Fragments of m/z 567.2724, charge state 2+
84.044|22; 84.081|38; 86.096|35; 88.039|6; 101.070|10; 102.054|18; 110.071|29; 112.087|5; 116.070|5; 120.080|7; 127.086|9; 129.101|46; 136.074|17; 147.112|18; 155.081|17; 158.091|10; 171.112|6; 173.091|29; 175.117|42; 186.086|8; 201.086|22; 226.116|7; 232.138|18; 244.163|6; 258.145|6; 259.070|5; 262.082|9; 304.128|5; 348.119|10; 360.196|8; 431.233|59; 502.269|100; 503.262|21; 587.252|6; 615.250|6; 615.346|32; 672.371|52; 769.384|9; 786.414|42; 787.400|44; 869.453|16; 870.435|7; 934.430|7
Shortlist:
* AEM[+15.9949]NGLAAQGR, 99%
Modifications: oxidation on M3
Intensity explained: 64%
Bonds covered: 9 of 10
Protein match: Fructose-bisphosphate aldolase C (Aldoc, P05063)
Measured neutral mass: 1132.530 Da
Residues the ladder does not order: A1-E2
What each peak is:
immonium E-H2O 84.044
immonium L/I 86.096
immonium Q 101.070
immonium E 102.054
immonium R-NH3 112.087
y1-NH3 158.091
int GL 171.112
a2 173.091
y1 175.117
int QG 186.086
b2 201.086
y2 232.138
int M[+15.9949]N 262.082
b3 348.119
y3 360.196
y4 431.233
y5 502.269
y6 615.346
y7 672.371
y8-NH3 769.384
y8 786.414
y9-CH4SO 869.453

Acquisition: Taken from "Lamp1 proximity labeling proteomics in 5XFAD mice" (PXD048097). Organism: Mus musculus. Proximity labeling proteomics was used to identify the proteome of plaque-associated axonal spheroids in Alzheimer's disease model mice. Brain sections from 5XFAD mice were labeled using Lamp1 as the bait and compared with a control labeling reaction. Sample details: treatment: proximity labeling with Lamp1 bait. The enzyme used for digestion was trypsin. Recorded with HCD fragmentation (instrument: Q Exactive).